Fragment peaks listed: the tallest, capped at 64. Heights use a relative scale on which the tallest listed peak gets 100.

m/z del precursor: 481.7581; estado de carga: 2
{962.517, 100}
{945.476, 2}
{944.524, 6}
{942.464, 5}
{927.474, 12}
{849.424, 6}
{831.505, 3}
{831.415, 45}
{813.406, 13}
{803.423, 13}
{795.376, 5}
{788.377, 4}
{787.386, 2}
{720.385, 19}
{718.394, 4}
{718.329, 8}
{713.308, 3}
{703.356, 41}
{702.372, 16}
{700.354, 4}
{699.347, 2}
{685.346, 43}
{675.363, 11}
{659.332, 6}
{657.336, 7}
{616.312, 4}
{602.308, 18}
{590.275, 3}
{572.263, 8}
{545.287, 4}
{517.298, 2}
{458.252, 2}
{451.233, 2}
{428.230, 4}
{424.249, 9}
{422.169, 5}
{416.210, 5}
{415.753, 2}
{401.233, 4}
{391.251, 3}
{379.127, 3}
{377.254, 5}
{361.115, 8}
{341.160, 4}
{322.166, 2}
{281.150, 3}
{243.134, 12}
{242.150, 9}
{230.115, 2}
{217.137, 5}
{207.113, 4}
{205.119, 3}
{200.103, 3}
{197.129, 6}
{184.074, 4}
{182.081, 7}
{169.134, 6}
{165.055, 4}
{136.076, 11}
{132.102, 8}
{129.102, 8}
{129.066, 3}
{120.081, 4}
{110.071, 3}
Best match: IMRGSGTQL
Match probability: 0.99
Chemical formula: C39H71N13O13S; Calculated mass: 961.5015 Da; Intensity explained: 41%; Cleavages seen: 7 of 8; Residues the ladder does not order: M2-R3
What each peak is:
{962.517, 100} (?)
{945.476, 2} (?)
{944.524, 6} (?)
{942.464, 5} (?)
{927.474, 12} (?)
{849.424, 6} (y8)
{831.505, 3} (?)
{831.415, 45} (b8)
{813.406, 13} (b8-H2O)
{803.423, 13} (a8)
{795.376, 5} (?)
{788.377, 4} (?)
{787.386, 2} (?)
{720.385, 19} (?)
{718.394, 4} (?)
{718.329, 8} (?)
{713.308, 3} (?)
{703.356, 41} (b7)
{702.372, 16} (?)
{700.354, 4} (?)
{699.347, 2} (?)
{685.346, 43} (b7-H2O)
{675.363, 11} (a7)
{659.332, 6} (?)
{657.336, 7} (?)
{616.312, 4} (?)
{602.308, 18} (b6)
{590.275, 3} (?)
{572.263, 8} (?)
{545.287, 4} (b5)
{517.298, 2} (?)
{458.252, 2} (b4)
{451.233, 2} (?)
{428.230, 4} (?)
{424.249, 9} (?)
{422.169, 5} (?)
{416.210, 5} (b8²⁺)
{415.753, 2} (?)
{401.233, 4} (b3)
{391.251, 3} (?)
{379.127, 3} (?)
{377.254, 5} (?)
{361.115, 8} (?)
{341.160, 4} (?)
{322.166, 2} (?)
{281.150, 3} (?)
{243.134, 12} (y2-NH3)
{242.150, 9} (y2-H2O)
{230.115, 2} (?)
{217.137, 5} (a2)
{207.113, 4} (?)
{205.119, 3} (?)
{200.103, 3} (?)
{197.129, 6} (?)
{184.074, 4} (?)
{182.081, 7} (?)
{169.134, 6} (?)
{165.055, 4} (?)
{136.076, 11} (?)
{132.102, 8} (y1)
{129.102, 8} (?)
{129.066, 3} (?)
{120.081, 4} (?)
{110.071, 3} (?)

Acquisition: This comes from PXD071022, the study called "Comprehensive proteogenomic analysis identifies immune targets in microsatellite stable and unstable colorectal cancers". In terms of species, the sample is from Homo sapiens. Proteolytic digestion was not part of the sample preparation. Acquired on Orbitrap Ascend.